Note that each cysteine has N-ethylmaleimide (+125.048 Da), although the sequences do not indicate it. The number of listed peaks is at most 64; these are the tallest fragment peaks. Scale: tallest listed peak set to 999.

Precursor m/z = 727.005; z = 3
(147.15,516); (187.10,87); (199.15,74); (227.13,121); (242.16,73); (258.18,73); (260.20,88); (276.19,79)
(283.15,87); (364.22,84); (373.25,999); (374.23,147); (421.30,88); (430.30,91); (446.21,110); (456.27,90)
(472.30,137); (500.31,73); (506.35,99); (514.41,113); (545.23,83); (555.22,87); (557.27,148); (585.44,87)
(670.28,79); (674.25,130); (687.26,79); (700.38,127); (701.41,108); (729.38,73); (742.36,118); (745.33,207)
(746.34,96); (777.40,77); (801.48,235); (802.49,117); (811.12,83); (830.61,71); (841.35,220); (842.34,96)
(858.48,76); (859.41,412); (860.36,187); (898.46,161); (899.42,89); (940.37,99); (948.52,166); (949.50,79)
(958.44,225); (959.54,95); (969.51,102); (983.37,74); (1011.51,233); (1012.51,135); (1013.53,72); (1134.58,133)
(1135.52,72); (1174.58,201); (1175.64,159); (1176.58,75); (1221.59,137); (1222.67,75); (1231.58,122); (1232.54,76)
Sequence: [Acetyl]-FHM[Oxidation]VDGNVSGEFTDLVPEK (likely, 80%) / other (long shot, 20%)
Precursor neutral mass: 2177.993 Da
Assignments: y3 373.25, y1 147.15, b7 859.41, y7 801.48, b8 958.44, b7-H2O 841.35, b6 745.33, b7 13C 860.36, y8 948.52, y3 13C 374.23, y11 1221.59, y4 472.30, y10 1134.58, y6 700.38, b11 1231.58, y7 13C 802.49, b9-H2O^2 514.41, a3 446.21, b8-H2O 940.37, b8 13C 959.54, b7^2 430.30, b3-H2O 456.27, y5 585.44, b4-H2O 555.22, y3^2 187.10, a4 545.23, y8 13C 949.50, b5-H2O 670.28, y2 276.19, b11 13C 1232.54, y11 13C 1222.67, y2-H2O 258.18, y10 13C 1135.52

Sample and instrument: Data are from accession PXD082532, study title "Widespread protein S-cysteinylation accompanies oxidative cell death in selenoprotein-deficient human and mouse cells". Species in the dataset: Homo sapiens and Mus musculus. In situ TCA precipitation, lysis with NEM thiol blocking, acetone re-precipitation, in-gel trypsin digestion; C18 nanoLC 130-min gradient, Orbitrap Fusion Lumos with FAIMS (-40/-55/-70 V), DDA with HCD and ion-trap MS2. Recorded for this sample: extract: in-gel tryptic digest. The peptides result from digestion with trypsin. Mass spectrometer Orbitrap Fusion Lumos, fragmentation HCD. Fragment masses are of low resolution, good to about 0.5 m/z.